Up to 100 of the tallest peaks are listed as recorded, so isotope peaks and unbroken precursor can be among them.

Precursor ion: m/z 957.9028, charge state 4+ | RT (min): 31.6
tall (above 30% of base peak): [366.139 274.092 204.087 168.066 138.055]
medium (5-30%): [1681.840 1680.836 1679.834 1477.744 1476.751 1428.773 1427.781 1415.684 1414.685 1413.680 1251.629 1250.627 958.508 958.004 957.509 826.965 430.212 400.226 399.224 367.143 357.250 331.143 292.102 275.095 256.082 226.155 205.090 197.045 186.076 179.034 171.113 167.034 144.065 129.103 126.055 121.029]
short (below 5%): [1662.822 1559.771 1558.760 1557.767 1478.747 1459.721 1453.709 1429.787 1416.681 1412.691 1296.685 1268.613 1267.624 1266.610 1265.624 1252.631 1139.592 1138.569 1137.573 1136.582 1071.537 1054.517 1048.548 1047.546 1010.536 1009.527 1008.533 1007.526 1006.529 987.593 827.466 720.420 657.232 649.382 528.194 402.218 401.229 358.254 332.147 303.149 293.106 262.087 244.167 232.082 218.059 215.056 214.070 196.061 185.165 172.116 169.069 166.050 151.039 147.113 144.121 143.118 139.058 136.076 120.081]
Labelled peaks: 147.113 [y1 +K], 1047.546 [y9], 218.059 [b2 +C(+57.02)G], 331.143 [b3 +L], 430.212 [b4 +V], 129.103 [y1-18], 303.149 [a3], 402.218 [a4], 138.055 [oxonium HexNAc fragment], 144.065 [oxonium HexNAc fragment], 168.066 [oxonium HexNAc-2H2O], 186.076 [oxonium HexNAc-H2O], 204.087 [oxonium HexNAc], 274.092 [oxonium NeuAc-H2O], 292.102 [oxonium NeuAc], 366.139 [oxonium HexHexNAc], 528.194 [oxonium Hex2HexNAc], 657.232 [oxonium HexHexNAcNeuAc], 1476.751 [Y0], 1679.834 [Y1], 143.118 [internal-GL-28], 171.113 [internal-GL], 136.076 [imm. Y], 139.058 [oxonium HexNAc fragment 13C], 169.069 [oxonium HexNAc-2H2O 13C], 172.116 [internal-GL 13C], 205.090 [oxonium HexNAc 13C], 275.095 [oxonium NeuAc-H2O 13C], 293.106 [oxonium NeuAc 13C], 332.147 [b3 13C], 367.143 [oxonium HexHexNAc 13C], 1048.548 [y9 13C], 1477.744 [Y0 13C], 1478.747 [Y0 13C2], 1680.836 [Y1 13C], 1681.840 [Y1 13C2]
Peptide: C(+57.02)GLVPVLAENYN(+2350.83)K at M+1, probability 90%
Modified residues: carbamidomethylation on C1 and an N-glycan of composition HexNAc4Hex5Fuc1NeuAc2 on N12
Share of listed intensity explained: 63%
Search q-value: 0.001
Measured neutral mass: 3827.582 Da (M+1 peak)

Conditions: The biological source of the sample is Homo sapiens. The peptides come from proteins digested with trypsin. Fragment spectra were generated by HCD and measured on Q Exactive HF.